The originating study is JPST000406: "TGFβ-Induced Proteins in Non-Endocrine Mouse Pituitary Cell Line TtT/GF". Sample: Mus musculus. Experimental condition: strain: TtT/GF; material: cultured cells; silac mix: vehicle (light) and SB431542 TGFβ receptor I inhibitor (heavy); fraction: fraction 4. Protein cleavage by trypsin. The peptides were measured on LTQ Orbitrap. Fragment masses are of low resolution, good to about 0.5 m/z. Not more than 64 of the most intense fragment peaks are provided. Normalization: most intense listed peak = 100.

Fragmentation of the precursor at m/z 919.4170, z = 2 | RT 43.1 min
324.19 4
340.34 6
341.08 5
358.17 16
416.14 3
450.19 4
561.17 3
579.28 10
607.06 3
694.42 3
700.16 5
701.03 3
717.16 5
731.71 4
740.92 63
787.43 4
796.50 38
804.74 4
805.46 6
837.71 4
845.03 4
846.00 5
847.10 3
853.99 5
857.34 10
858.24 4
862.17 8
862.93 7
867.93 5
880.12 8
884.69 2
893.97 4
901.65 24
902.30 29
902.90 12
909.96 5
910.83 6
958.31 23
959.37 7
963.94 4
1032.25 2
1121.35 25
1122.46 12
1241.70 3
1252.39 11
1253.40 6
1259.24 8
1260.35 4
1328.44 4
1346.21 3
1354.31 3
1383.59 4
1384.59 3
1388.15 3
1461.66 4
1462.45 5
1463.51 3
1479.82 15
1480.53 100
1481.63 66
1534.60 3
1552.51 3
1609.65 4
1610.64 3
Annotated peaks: 450.19: y3; 579.28: y4; 857.34: y6; 958.31: y7; 1121.35: y8; 1252.39: y9; 1383.59: y10; 1480.53: y11; 740.92: y11^2; 1609.65: y12; 358.17: b3; 717.16: b6; 880.12: b7; 1259.24: b10; 1462.45: y11-H2O; 796.50: y12-H2O^2; 341.08: b3-NH3; 700.16: b6-NH3; 862.17: b7-H2O; 858.24: y6 iso1; 959.37: y7 iso1; 1122.46: y8 iso1; 1253.40: y9 iso1; 1260.35: b10 iso1; 1384.59: y10 iso1; 1481.63: y11 iso1; 1610.64: y12 iso1
Candidate: NNEPMMYTYDEYK(+6.02)K(+6.02) (prob. 99%)
PTMs: a heavy SILAC label on K13 and a heavy SILAC label on K14 | Formula: C68[13C]12H116N18O27S2 | Calculated monoisotopic mass: 1836.8101 Da | Bond coverage: 9 of 13 | Protein: Collagen alpha-1(VIII) chain (Col8a1, Q00780) | Position in protein: 681-694 | Organism: Mus musculus | Stretches of unproven order: Y9-D10, Y12-K14